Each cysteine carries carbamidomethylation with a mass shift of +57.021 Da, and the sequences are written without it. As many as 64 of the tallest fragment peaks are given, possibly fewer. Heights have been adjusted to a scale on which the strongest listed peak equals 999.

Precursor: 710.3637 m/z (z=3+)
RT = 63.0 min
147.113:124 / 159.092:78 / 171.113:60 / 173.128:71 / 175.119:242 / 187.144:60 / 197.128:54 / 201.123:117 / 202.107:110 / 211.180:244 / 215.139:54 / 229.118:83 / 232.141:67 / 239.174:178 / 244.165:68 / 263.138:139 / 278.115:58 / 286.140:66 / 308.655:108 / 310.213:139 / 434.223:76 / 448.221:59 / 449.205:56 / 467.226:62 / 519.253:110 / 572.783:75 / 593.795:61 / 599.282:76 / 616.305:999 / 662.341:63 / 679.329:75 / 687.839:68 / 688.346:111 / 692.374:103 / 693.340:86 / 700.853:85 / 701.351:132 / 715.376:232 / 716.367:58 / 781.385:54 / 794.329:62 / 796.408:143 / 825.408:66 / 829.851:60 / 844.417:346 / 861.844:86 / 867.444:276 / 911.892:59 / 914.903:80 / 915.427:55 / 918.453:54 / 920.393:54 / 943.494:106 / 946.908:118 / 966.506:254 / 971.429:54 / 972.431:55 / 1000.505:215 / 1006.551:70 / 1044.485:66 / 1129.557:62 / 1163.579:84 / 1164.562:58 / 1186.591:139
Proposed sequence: LLHM(ox)ADVAVYGVEVPGTEGR (99%)
PTMs: oxidation on M4
Molecular formula: C93H149N25O30S
Monoisotopic mass: 2128.0623 Da
Precursor mass error: +3.3 ppm
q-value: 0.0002
Source protein: Long-chain fatty acid transport protein 4 (Slc27a4, Q91VE0)
Location: 528-547
Order not fixed by the main ion series: L1-V7, G16-E18
Annotated peaks: 171.113 [int VA] | 175.119 [y1] | 197.128 [int VP] | 201.123 [int VE-CO] | 229.118 [int VE] | 232.141 [y2] | 263.138 [int VY] | 286.140 [int ADV] | 308.655 [y6^2] | 434.223 [b8^2] | 449.205 [int YGVE] | 519.253 [y5] | 593.795 [b11^2] | 599.282 [y6-NH3] | 616.305 [y6] | 679.329 [b6-H2O] | 715.376 [y7] | 796.408 [b7] | 844.417 [y8] | 867.444 [b8] | 943.494 [y9] | 966.506 [b9] | 1000.505 [y10] | 1129.557 [b10] | 1163.579 [y11] | 1186.591 [b11]

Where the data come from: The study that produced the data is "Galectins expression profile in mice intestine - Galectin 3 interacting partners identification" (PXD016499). The sample was prepared from Mus musculus. Experimental condition: strain: C57BL/6; material: jejunum enterocytes. Proteins were proteolysed with trypsin. Fragmentation technique: HCD.